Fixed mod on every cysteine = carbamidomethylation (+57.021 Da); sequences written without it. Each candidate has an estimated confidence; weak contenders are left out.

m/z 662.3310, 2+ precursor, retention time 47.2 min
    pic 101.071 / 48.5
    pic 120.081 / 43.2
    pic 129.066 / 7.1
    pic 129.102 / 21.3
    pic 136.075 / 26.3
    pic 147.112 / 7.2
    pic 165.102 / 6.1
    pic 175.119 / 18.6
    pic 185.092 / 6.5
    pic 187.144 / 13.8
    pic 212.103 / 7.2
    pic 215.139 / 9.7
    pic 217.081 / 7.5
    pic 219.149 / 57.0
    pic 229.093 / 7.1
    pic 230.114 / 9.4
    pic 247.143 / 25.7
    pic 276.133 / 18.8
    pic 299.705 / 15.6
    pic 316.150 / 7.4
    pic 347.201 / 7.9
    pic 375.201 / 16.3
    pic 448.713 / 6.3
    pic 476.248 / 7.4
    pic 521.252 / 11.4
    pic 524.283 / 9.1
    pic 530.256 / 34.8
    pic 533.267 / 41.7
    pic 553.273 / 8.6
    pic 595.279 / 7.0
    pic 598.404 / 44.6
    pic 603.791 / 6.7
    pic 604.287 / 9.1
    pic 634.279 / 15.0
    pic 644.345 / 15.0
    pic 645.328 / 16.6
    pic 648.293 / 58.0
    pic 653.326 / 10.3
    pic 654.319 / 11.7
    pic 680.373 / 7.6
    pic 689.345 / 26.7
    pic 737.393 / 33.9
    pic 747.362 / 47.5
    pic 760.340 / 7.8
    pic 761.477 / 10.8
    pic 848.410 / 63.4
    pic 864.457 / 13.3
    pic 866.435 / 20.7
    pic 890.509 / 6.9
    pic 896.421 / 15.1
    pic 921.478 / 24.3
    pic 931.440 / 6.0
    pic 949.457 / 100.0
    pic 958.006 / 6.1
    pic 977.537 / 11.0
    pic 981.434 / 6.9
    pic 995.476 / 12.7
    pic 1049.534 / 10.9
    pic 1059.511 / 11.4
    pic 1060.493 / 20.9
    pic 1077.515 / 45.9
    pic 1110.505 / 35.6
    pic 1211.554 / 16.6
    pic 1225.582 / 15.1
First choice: VFQTTVDGETAR (99%)
Formula: C56H90N16O21; Cleavages seen: 9 of 11; Neutral mass: 1322.647 Da; Stretches of unproven order: V1-F2, T10-A11
Fragment assignments: y1 at 175.119, y3 at 347.201, y5 at 533.267, y6 at 648.293, y7 at 747.362, y9 at 949.457, y10 at 1077.515, b2 at 247.143, b3 at 375.201, b4 at 476.248, b8 at 848.410, y9-H2O at 931.440, y10-H2O at 1059.511, y10-H2O++ at 530.256, y11-H2O++ at 603.791, y11-NH3++ at 604.287, b10-H2O at 1060.493, a2 at 219.149, prec-H2O++ at 653.326, internal-QT-H2O at 212.103, internal-QT at 230.114, internal-FQ at 276.133, internal-TVD at 316.150, imm Q at 101.071, imm F at 120.081
Probable co-eluting peptide: ITDEEGGVYVSR (2+, m/z 662.82): b2 at 215.139, y4 at 524.283, y6 at 680.373, y7 at 737.393, y8 at 866.435, y9 at 995.476, y10 at 1110.505, y11 at 1211.554

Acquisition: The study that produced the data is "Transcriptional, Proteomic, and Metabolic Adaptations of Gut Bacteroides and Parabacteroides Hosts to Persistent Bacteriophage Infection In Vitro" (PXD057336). Proteolytic enzyme: trypsin. Spectra were recorded on Orbitrap Exploris 480 using HCD fragmentation.